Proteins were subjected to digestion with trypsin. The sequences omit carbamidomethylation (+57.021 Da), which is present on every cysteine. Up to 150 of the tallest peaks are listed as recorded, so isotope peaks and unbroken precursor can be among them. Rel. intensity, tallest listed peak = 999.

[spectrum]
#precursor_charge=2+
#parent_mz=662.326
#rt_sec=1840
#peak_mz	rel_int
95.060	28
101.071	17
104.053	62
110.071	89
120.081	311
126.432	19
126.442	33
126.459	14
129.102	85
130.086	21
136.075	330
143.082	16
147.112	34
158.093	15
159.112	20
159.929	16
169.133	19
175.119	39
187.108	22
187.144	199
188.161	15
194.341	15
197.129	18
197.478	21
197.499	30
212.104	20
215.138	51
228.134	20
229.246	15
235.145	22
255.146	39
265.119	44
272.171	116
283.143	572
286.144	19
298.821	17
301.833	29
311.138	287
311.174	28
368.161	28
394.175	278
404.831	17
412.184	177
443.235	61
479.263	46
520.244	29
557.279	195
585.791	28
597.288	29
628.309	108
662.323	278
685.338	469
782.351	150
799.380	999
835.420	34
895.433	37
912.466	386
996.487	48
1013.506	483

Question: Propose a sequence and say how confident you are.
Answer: FYTINGANGNPR
Posterior probability: 99%

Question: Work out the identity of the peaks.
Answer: y8 at 799.38; a2 at 283.14; y10 at 1013.51; y7 at 685.34; y9 at 912.47; immonium Y at 136.08; immonium F at 120.08; b2 at 311.14; b3-H2O at 394.18; parent++ at 662.32; TI-CO internal at 187.14; y5 at 557.28; b3 at 412.18; y8-NH3 at 782.35; y2 at 272.17; y6 at 628.31; y4 at 443.24; TI internal at 215.14; y10-NH3 at 996.49; YT internal at 265.12; y2-NH3 at 255.15; y1 at 175.12; y9-NH3 at 895.43; IN internal at 228.13; NP internal at 212.10; TI-H2O internal at 197.13; y1-NH3 at 158.09